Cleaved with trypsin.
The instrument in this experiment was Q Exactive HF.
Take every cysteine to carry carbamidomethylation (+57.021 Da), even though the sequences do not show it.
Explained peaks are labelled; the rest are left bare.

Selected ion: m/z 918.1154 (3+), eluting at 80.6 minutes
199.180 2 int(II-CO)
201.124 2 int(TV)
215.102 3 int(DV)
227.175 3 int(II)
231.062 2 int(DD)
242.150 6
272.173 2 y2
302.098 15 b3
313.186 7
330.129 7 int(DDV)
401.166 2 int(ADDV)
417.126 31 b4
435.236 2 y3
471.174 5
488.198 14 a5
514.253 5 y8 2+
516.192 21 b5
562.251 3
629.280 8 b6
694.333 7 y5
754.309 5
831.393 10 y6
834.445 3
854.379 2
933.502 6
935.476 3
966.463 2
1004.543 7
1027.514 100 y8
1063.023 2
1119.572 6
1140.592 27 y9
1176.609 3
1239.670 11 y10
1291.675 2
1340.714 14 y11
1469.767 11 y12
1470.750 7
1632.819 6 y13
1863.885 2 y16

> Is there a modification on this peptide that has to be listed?
No.

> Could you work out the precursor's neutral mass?
The value is 2751.324 Da, the product of (m/z − 1.00728) and 3.

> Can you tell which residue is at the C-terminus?
Arginine (R)

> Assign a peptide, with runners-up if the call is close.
{"DADDVIIFGSSYETVIPVHCVYPR": "99%"}

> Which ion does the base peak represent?
m/z 1027.514 is identified as y8, representing the last 8 residues (PVHCVYPR), charge 1+.